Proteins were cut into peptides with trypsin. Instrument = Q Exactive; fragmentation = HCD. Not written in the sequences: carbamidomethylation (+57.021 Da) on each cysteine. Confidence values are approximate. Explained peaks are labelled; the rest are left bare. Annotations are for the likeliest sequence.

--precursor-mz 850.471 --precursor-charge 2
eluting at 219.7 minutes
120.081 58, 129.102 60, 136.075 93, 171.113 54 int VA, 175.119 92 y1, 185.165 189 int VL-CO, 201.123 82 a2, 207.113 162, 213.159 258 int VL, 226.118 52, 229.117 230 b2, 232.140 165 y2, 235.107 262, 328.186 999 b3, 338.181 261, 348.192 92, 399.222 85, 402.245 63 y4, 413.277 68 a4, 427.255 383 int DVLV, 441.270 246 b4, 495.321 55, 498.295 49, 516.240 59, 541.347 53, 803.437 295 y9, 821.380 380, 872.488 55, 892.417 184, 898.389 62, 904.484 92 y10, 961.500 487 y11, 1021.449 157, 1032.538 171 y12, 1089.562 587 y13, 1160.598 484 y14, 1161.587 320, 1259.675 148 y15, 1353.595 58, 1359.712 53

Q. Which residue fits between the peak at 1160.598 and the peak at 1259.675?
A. It works out to 99.077, which fits valine (V) (residue mass 99.068).

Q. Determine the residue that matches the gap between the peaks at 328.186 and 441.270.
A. The distance between the peaks is 113.084, which fits the residue mass of leucine or isoleucine (L/I), 113.084.

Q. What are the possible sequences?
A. IDVLVAGAGTGGTVSGIGR (confident, 99%)

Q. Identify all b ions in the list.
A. b2, b3 and b4.

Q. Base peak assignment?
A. Ion: b3. m/z: 328.186. Corresponds to the first 3 residues (IDV), charge 1+.